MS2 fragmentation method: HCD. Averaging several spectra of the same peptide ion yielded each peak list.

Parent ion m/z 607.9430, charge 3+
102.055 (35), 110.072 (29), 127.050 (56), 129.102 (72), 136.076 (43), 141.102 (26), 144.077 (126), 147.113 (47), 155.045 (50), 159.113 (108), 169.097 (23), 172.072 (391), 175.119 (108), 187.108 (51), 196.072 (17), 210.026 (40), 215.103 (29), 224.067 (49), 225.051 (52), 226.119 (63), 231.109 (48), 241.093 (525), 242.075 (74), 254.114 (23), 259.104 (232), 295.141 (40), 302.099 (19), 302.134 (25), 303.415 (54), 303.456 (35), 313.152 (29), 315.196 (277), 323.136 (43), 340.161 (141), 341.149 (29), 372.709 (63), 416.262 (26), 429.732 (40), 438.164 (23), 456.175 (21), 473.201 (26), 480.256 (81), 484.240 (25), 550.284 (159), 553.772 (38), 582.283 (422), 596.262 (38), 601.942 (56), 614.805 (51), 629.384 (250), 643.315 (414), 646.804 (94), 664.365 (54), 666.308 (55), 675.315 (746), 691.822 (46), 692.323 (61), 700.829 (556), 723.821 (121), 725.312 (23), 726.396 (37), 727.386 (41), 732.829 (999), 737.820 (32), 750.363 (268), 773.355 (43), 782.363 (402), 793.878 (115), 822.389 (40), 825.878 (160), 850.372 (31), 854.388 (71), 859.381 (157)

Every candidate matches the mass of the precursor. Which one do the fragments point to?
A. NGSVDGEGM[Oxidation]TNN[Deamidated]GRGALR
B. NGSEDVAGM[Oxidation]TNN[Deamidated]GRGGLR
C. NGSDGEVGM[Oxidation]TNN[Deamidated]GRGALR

Best fit: A

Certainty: 99%
Peaks accounted for: 175.119 = y1+ | 416.262 = y4+ | 629.384 = y6+ | 315.196 = y6++ | 372.709 = y7++ | 429.732 = y8++ | 480.256 = y9++ | 553.772 = y10++ | 582.283 = y11++ | 646.804 = y12++ | 675.315 = y13++ | 732.829 = y14++ | 782.363 = y15++ | 825.878 = y16++ | 854.388 = y17++ | 172.072 = b2+ | 259.104 = b3+ | 473.201 = b5+ | 727.386 = y7-NH3+ | 550.284 = y11-CH4SO++ | 614.805 = y12-CH4SO++ | 643.315 = y13-CH4SO++ | 666.308 = y13-H2O++ | 700.829 = y14-CH4SO++ | 723.821 = y14-H2O++ | 750.363 = y15-CH4SO++ | 773.355 = y15-H2O++ | 793.878 = y16-CH4SO++ | 822.389 = y17-CH4SO++ | 155.045 = b2-NH3+ | 241.093 = b3-H2O+ | 242.075 = b3-NH3+ | 340.161 = b4-H2O+ | 341.149 = b4-NH3+ | 456.175 = b5-NH3+ | 144.077 = a2+ | 231.109 = a3+ | 601.942 = parent-H2O+++ | 159.113 = int(SV-CO) | 169.097 = int(SV-H2O) | 187.108 = int(SV) | 215.103 = int(VD) | 302.099 = int(DGE) | 302.134 = int(SVD) | 102.055 = imm(E)